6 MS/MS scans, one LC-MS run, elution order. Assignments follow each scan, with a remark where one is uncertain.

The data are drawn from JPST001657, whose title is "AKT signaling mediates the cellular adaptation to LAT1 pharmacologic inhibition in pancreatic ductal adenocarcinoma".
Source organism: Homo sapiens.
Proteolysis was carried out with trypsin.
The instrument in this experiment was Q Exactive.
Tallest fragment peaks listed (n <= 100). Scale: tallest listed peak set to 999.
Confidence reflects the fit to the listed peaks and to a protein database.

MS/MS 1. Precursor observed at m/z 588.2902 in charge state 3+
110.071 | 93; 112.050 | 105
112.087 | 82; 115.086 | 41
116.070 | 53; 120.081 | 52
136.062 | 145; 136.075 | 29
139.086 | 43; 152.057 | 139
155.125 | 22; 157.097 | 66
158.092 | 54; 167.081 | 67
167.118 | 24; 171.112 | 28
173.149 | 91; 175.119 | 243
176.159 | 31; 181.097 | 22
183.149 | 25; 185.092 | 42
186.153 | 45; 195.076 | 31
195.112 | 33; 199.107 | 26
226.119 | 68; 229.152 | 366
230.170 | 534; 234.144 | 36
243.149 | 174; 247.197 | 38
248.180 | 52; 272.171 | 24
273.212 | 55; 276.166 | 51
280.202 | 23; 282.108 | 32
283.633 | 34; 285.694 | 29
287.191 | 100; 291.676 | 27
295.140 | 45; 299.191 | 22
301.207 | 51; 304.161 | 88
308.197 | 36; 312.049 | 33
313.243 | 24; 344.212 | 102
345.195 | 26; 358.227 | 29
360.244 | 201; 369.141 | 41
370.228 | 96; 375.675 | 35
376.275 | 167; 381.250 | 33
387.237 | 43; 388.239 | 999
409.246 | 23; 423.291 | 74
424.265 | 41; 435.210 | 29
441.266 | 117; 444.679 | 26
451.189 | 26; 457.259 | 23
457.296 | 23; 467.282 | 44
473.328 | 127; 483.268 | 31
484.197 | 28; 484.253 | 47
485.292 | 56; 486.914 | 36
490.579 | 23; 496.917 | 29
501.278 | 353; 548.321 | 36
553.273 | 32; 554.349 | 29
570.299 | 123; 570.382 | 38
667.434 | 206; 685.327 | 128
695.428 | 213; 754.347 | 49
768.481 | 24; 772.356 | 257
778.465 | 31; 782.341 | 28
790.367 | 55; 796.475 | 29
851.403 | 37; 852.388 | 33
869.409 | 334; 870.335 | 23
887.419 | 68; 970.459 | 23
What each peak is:
112.09	imm(R-17)
157.10	internal-PS-28
158.09	y1-17
167.08	internal-PS-18
167.12	internal-PP-28
171.11	internal-TP-28
175.12	y1
181.10	internal-TP-18
185.09	internal-PS
195.11	internal-PP
199.11	internal-TP
226.12	internal-PQ
230.17	whole tag
276.17	y2
287.19	b1
308.20	internal-PPL
360.24	a2
370.23	b2-18
388.24	b2
409.25	internal-TPPL
435.21	y8-98^2
457.30	a3
467.28	b3-18
483.27	y4-18
484.20	y8^2
484.25	y4-17
485.29	b3
501.28	y4
570.30	y5-98
667.43	a5
685.33	y6-98
695.43	b5
768.48	a6
772.36	y7-98
778.47	b6-18
796.48	b6
869.41	y8-98
870.34	y7
970.46	y9-98
Potential peptides:
#1 [+229.1629]-GTPPLTPSDS[+79.9663]PQTR [0.99]
Modified residues: a TMT 6/10/11-plex tag on the N-terminus and phosphorylation on S10
Observed mass: 1761.849 Da

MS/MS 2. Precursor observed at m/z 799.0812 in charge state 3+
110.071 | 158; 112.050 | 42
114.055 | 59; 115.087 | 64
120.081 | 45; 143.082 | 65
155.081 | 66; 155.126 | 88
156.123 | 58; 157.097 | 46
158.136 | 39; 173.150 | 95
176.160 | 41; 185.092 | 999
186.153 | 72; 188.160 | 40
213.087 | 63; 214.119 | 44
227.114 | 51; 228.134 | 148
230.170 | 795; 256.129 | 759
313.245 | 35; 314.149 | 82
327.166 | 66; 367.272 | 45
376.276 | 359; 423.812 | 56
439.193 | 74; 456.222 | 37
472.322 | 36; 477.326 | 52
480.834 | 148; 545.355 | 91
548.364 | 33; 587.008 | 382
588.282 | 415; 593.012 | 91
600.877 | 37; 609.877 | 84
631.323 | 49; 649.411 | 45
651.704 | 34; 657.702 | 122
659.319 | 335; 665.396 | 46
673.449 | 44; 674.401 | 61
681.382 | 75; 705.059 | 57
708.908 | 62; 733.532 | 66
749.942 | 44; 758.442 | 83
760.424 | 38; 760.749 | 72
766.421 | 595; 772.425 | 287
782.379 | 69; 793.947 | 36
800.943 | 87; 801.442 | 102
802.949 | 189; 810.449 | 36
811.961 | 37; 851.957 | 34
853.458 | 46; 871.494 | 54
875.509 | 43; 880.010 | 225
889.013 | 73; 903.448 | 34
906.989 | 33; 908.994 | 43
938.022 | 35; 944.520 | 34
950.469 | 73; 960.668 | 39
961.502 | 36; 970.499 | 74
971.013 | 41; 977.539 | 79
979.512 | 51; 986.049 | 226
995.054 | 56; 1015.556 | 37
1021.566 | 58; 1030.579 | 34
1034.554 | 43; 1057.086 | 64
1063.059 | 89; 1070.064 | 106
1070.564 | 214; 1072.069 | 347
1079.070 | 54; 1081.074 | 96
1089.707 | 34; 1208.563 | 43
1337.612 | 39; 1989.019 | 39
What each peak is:
114.06	b1
115.09	internal-AA-28
143.08	internal-AA
157.10	a2
185.09	b2
213.09	internal-PD
214.12	internal-AAA
228.13	a3
230.17	whole tag
256.13	b3
327.17	b4
367.27	y2^2
376.28	y1
423.81	y3^2
456.22	internal-PDSR
472.32	y4-17^2
480.83	y4^2
545.36	y5^2
600.88	y6-18^2
609.88	y6^2
665.40	y7-18^2
674.40	y7^2
708.91	y8-98^2
733.53	y2
758.44	y9-98^2
766.42	precursor-98^3
782.38	b8
880.01	y11-98^2
950.47	b10-98
960.67	y4
961.50	b16-98^2
986.05	y13-98^2
1021.57	y14-98^2
1057.09	y15-98^2
1070.56	y14^2
1089.71	y5
1208.56	b12-98
Potential peptides:
#1 [+42.0106]-AAAAPDSRVS[+79.9663]EEENLK[+229.1629]K[+229.1629] [0.99]
Modified residues: acetylation on the N-terminus, phosphorylation on S10, a TMT 6/10/11-plex tag on K16 and a TMT 6/10/11-plex tag on K17
Observed mass: 2394.222 Da

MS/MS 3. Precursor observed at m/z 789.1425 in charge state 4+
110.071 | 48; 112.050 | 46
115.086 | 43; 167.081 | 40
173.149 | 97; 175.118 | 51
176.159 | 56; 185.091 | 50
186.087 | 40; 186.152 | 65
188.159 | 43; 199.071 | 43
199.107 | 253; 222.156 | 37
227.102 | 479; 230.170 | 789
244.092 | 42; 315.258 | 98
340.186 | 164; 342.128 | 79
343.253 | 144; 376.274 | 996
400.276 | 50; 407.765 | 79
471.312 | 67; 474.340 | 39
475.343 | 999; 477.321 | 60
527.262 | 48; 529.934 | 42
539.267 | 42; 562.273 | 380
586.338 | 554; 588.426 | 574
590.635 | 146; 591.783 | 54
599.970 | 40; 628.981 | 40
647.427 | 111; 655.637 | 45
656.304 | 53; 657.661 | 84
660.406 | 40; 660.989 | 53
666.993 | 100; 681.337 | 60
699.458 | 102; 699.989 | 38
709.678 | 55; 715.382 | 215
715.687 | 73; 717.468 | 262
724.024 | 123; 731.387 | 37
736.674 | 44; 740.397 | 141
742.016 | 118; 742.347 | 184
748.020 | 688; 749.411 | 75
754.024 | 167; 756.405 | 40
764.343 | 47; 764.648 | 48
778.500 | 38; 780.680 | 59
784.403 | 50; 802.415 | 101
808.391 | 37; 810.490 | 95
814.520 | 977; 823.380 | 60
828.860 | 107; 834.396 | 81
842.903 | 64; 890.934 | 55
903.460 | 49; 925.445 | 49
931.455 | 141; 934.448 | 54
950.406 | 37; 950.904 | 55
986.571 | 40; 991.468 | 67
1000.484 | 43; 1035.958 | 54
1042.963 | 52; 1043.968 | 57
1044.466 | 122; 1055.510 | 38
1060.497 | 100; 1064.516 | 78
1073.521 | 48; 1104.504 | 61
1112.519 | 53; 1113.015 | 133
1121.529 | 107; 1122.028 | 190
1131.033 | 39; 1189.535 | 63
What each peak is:
186.09	internal-NA
199.11	internal-PE-28
227.10	internal-PE
230.17	whole tag
244.09	internal-GAD
315.26	a1
340.19	internal-PEI
342.13	internal-DPE
343.25	b1
376.27	y1
400.28	b2
407.77	y5^2
471.31	b3
475.34	y2
539.27	b13^3
586.34	b4
588.43	y3
699.46	y4-18
715.38	b5
717.47	y4
749.41	y13-98^2
764.65	precursor-98^4
780.68	b20^3
784.40	b6-18
802.42	b6
808.39	b13^2
814.52	y5
842.90	b14-98^2
903.46	a7
931.46	b7
986.57	y7
1060.50	b8
1121.53	b20-98^2
1122.03	b20-98^2+i
1189.54	b9
Potential peptides:
#1 [+229.1629]-LGADESEEEGRRGS[+79.9663]LSNAGDPEIVK[+229.1629] [0.80]
#2 [+229.1629]-LGADESEEEGRRGSLS[+79.9663]NAGDPEIVK[+229.1629] [0.15]
Observed mass: 3152.541 Da

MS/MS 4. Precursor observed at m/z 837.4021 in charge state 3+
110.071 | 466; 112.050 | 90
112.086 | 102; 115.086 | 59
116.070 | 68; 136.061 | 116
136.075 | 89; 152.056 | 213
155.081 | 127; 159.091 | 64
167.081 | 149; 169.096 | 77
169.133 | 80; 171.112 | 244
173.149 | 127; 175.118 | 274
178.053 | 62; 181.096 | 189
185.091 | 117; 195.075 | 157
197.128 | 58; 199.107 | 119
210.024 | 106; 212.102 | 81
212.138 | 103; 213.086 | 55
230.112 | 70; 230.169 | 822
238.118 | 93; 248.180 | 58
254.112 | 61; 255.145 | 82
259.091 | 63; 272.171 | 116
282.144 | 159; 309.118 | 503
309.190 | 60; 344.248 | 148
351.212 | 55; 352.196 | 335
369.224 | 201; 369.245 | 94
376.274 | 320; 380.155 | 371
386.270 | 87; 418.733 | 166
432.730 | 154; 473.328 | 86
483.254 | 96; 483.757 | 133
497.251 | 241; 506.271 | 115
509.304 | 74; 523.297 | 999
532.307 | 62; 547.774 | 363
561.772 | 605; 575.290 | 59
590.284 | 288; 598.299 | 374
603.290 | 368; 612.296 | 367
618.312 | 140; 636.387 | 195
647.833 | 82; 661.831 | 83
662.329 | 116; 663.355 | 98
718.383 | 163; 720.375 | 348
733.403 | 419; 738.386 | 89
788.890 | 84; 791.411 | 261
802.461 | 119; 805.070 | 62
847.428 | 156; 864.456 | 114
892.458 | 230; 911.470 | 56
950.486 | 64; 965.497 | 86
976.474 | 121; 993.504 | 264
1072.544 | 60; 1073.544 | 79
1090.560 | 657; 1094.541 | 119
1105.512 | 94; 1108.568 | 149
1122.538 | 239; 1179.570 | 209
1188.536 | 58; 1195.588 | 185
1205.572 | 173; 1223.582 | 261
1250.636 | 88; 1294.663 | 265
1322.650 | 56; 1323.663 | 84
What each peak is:
112.09	imm(R-17)
136.08	imm(Y)
155.08	internal-PG
159.09	imm(W)
169.13	internal-VP-28
171.11	internal-PT-28
175.12	y1
181.10	internal-PT-18
197.13	internal-VP
199.11	internal-PT
212.10	internal-TAG-18
230.11	internal-TAG
230.17	whole tag
255.15	y2-17
259.09	internal-EE
272.17	y2
351.21	y3-18
352.20	y3-17
369.22	y3
386.27	b1
432.73	b4^2
497.25	b5^2
506.27	y5-17
523.30	y5
532.31	b2-17
561.77	b6^2
603.29	b7-18^2
612.30	b7^2
661.83	b8^2
662.33	b8^2+i
663.36	y7-98
718.38	b3-17
720.38	y8-98
791.41	y9-98
847.43	b4-17
864.46	b4
892.46	y10-98
965.50	a5
976.47	b5-17
993.50	b5
1090.56	y12-98
1094.54	a6
1105.51	b6-17
1122.54	b6
1188.54	y12
1195.59	a7
1205.57	b7-18
1223.58	b7
1294.66	a8
1322.65	b8
1323.66	b8+i
Potential peptides:
#1 [+229.1629]-RYWEEETVPTTAGAS[+79.9663]PGPPR [0.99]
Modified residues: a TMT 6/10/11-plex tag on the N-terminus and phosphorylation on S15
Observed mass: 2509.184 Da

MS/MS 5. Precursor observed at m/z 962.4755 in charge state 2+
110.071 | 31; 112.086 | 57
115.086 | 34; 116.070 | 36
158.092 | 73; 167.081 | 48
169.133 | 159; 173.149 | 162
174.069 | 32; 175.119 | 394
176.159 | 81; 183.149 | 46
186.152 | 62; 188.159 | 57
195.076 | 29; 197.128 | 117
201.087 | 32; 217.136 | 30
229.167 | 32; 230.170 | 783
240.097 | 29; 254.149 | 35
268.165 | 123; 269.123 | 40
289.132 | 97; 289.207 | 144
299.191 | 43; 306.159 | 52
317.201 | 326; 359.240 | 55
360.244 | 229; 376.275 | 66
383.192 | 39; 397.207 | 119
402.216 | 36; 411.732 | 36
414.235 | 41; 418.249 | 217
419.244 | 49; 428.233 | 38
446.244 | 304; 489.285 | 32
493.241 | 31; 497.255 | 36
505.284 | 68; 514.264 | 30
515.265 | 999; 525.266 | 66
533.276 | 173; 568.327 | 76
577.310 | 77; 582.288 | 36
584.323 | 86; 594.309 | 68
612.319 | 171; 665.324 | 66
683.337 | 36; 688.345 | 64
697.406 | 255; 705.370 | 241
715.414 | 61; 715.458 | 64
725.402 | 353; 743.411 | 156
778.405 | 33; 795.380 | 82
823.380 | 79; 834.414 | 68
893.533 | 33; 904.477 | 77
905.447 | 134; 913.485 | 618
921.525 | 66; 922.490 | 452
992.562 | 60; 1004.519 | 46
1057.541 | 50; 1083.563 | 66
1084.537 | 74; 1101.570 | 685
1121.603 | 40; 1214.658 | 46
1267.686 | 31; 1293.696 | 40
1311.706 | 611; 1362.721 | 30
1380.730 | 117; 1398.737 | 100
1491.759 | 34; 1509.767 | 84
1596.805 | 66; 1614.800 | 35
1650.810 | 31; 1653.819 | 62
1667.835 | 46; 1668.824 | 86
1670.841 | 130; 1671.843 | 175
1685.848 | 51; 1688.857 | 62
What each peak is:
112.09	imm(R-17)
158.09	y1-17
169.13	internal-PV-28
175.12	y1
197.13	internal-PV
201.09	internal-AE
230.17	whole tag
268.17	internal-PVA
289.13	y2-17
289.21	a1
306.16	y2
317.20	b1
397.21	internal-PVAE
402.22	y3-17
418.25	a2
419.24	y3
428.23	b2-18
446.24	b2
515.27	b3-98
525.27	internal-PVAEQ
577.31	y5
582.29	internal-PVAEQG
612.32	b4-98
688.35	y6-17
705.37	y6
725.40	b5-98
795.38	a5
823.38	b5
834.41	y7
905.45	y8
913.49	precursor-98^2
921.53	b7-98
992.56	b8-98
1004.52	y9
1083.56	y10-18
1084.54	y10-17
1101.57	y10
1121.60	b9-98
1214.66	y11
1293.70	y12-18
1311.71	y12
1380.73	y13-98
1509.77	y14-98
Potential peptides:
#1 [+229.1629]-SES[+79.9663]PIPVAEQGTLMR [0.99]
Modified residues: a TMT 6/10/11-plex tag on the N-terminus and phosphorylation on S3
Observed mass: 1922.936 Da

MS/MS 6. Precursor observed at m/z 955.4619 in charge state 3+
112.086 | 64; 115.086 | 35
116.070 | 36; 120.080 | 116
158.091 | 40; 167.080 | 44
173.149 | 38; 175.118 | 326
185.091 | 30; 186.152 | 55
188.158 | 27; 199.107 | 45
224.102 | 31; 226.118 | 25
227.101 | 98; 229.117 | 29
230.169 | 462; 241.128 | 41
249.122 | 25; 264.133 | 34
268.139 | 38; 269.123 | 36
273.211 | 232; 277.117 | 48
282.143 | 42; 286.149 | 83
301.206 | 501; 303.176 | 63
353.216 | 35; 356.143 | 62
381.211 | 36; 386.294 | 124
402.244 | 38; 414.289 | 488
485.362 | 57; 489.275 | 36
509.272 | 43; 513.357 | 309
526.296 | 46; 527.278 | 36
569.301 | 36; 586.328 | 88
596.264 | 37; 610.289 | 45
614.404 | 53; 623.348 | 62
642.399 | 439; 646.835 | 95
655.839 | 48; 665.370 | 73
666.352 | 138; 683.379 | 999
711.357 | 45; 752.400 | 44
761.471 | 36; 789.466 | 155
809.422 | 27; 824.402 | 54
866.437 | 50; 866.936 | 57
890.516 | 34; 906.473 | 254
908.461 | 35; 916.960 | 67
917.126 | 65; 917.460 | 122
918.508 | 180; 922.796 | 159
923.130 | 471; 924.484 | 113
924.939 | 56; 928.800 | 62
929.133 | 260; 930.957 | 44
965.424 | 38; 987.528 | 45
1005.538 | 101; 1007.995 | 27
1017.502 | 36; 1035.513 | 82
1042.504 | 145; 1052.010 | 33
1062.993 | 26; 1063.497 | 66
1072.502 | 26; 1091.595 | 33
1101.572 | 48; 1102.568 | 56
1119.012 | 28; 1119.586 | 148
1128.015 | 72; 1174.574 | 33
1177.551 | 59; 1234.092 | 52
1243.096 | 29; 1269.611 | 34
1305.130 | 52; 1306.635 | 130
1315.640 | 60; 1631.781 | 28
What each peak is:
112.09	imm(R-17)
120.08	imm(F)
158.09	y1-17
167.08	internal-PS-18
175.12	y1
185.09	internal-PS
199.11	internal-PE-28
227.10	internal-PE
229.12	internal-VE
230.17	whole tag
249.12	internal-EF-28
264.13	internal-PPS-18
273.21	a1
277.12	internal-EF
282.14	internal-PPS
286.15	y2-17
301.21	b1
303.18	y2
356.14	internal-PEE
381.21	internal-PPSV
386.29	a2
402.24	y3
414.29	b2
485.36	a3
489.28	y4
509.27	internal-PPSVQ
513.36	b3
569.30	y5-17
586.33	y5
614.40	a4
642.40	b4
646.84	y12-98^2
665.37	y6-18
666.35	y6-17
683.38	y6
711.36	y13-98^2
752.40	y7-98
761.47	a5
789.47	b5
809.42	y8-98
824.40	y15-98^2
866.44	b13^2
866.94	b13^2+i
890.52	a6
906.47	y9-98
918.51	b6
922.80	precursor-98^3
923.13	precursor-98^3+i
924.94	y17-98^2
930.96	b14^2
965.42	y17-17^2
987.53	b7-18
1005.54	b7
1008.00	b16^2
1035.51	y10-98
1042.50	b17-98^2
1062.99	y19-98^2
1101.57	b8-18
1102.57	b8-18+i
1119.59	b8
Potential peptides:
#1 [+229.1629]-ALVEFESNPEETREPGS[+79.9663]PPSVQR [0.99]
Modified residues: a TMT 6/10/11-plex tag on the N-terminus and phosphorylation on S17
Observed mass: 2863.364 Da